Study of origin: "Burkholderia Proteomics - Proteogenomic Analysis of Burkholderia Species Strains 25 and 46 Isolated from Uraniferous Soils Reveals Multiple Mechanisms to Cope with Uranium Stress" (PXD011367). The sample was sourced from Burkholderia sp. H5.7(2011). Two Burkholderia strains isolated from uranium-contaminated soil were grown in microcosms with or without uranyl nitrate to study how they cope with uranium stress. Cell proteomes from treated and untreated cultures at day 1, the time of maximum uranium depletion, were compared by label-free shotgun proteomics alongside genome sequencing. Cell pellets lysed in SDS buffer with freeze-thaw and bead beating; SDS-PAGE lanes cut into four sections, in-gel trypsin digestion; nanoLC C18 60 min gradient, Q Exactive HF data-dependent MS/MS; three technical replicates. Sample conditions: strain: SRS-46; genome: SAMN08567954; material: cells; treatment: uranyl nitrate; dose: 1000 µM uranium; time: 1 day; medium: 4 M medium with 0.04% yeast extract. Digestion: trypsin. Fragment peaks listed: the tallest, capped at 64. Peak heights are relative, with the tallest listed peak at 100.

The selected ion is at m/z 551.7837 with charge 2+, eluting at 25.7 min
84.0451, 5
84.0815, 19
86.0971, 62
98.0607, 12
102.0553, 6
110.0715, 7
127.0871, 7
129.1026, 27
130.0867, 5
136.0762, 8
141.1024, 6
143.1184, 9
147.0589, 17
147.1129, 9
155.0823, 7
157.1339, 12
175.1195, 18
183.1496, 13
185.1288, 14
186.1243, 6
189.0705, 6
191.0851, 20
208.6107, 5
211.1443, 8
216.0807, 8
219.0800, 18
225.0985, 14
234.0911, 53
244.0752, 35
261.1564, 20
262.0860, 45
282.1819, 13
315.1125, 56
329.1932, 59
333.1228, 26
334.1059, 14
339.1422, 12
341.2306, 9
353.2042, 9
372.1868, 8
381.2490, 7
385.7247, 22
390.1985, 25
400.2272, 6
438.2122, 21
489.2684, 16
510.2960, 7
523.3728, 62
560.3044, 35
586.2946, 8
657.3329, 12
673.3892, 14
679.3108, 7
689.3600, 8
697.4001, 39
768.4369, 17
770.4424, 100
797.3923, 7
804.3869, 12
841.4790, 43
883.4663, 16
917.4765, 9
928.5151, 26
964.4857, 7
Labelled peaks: [(147.1129, "y1"), (261.1564, "y3"), (390.1985, "y4"), (489.2684, "y5"), (560.3044, "y6"), (673.3892, "y7"), (770.4424, "y8"), (385.7247, "y8²⁺"), (841.4790, "y9"), (928.5151, "y10"), (262.0860, "b2"), (333.1228, "b3"), (129.1026, "y1-H2O"), (130.0867, "y1-NH3"), (186.1243, "y2-H2O"), (372.1868, "y4-H2O"), (244.0752, "b2-H2O"), (315.1125, "b3-H2O"), (147.0589, "a1"), (234.0911, "a2"), (157.1339, "internal-IA-CO"), (183.1496, "internal-PI-CO"), (185.1288, "internal-IA"), (211.1443, "internal-PI"), (282.1819, "internal-API"), (381.2490, "internal-PIAV"), (510.2960, "internal-PIAVE"), (84.0451, "imm(E-H2O)"), (84.0815, "imm(K-NH3)"), (86.0971, "imm(L/I)"), (102.0553, "imm(E)")]
Hits:
* (+43.01)-MSAPIAVEGGK 85%
Modifications: carbamylation on the N-terminus
Molecular formula: C46H79N13O16S
Error: +3.6 ppm
Cleavages seen: 9 of 10
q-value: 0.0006
Measured neutral mass: 1101.553 Da